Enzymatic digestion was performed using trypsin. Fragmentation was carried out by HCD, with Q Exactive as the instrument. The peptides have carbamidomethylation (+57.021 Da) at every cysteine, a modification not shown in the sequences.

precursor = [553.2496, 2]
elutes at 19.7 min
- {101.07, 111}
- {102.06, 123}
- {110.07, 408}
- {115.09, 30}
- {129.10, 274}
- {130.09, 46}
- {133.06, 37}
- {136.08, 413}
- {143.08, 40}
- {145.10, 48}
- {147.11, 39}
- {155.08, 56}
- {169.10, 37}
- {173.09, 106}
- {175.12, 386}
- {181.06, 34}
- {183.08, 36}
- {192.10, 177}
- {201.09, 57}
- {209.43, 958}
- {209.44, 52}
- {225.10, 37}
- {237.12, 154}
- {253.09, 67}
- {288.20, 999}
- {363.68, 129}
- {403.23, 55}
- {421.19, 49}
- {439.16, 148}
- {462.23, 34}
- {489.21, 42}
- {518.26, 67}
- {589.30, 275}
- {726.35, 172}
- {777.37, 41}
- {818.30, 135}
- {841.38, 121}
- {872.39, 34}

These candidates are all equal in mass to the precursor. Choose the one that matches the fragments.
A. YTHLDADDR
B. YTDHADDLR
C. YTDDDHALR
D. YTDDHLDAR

B, peptide YTDHADDLR. How many b and y ions match? 3 for A, 10 for B, 7 for C and 5 for D.

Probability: 99%
Ions assigned: 110.07 = immonium H, 136.08 = immonium Y, 175.12 = y1, 225.10 = int DH-CO, 237.12 = a2, 253.09 = int DH, 288.20 = y2, 363.68 = y6++, 403.23 = y3, 421.19 = y7++, 439.16 = int DHAD, 518.26 = y4, 589.30 = y5, 726.35 = y6, 818.30 = b7, 841.38 = y7